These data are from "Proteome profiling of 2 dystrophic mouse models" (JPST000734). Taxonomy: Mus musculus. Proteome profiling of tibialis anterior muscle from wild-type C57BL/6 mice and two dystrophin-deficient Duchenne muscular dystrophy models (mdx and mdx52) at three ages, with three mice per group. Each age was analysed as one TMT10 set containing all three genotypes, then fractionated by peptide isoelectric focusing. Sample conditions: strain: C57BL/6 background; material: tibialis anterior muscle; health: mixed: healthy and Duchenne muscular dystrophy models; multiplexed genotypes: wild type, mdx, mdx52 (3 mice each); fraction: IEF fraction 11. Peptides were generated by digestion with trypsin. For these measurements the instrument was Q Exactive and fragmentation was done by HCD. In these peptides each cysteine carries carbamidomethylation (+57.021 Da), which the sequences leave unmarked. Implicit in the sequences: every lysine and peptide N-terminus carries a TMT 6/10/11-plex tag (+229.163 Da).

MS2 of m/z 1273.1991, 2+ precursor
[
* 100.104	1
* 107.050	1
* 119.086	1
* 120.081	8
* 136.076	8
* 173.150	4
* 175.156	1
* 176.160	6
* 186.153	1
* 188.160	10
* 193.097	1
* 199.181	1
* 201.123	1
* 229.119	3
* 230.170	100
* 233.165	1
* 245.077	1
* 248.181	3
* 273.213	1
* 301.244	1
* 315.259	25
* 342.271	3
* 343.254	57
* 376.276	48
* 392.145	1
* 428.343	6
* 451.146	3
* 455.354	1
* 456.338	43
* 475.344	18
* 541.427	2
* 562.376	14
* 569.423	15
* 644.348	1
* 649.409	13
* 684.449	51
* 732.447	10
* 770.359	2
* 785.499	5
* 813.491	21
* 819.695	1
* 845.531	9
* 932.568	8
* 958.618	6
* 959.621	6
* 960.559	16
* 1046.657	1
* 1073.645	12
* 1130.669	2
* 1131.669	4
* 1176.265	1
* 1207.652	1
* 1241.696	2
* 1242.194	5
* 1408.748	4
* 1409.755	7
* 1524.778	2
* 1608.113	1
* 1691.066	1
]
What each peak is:
| m/z | ion |
|---|---|
| 376.276 | y1 |
| 475.344 | y2 |
| 562.376 | y3 |
| 649.409 | y4 |
| 343.254 | b1 |
| 456.338 | b2 |
| 569.423 | b3 |
| 684.449 | b4 |
| 813.491 | b5 |
| 960.559 | b6 |
| 1073.645 | b7 |
| 1130.669 | b8 |
| 1408.748 | b10 |
| 732.447 | y5-CH4SO |
| 845.531 | y6-CH4SO |
| 958.618 | y7-CH4SO |
| 315.259 | a1 |
| 428.343 | a2 |
| 541.427 | a3 |
| 785.499 | a5 |
| 932.568 | a6 |
| 201.123 | int LD-CO |
| 229.119 | int LD |
| 245.077 | int DE |
| 392.145 | int DEF |
| 451.146 | int GYDD |
| 120.081 | imm F |
| 136.076 | imm Y |
| 230.170 | intact tag |
| 959.621 | y7-CH4SO isotope |
Candidates:
- LLLDEFLGYDDILM[+15.9949]SSVK, probability 99%
Modified residues: oxidation on M14
Theoretical neutral mass: 2544.3803 Da
Share of listed intensity explained: 88%
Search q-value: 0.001
Source protein: Membralin (Tmem259, Q8CIV2)
Position in protein: 245-262
Protein's organism: Mus musculus
Neutral mass: 2544.384 Da
Stretches of unproven order: Y9-D10, D11-M14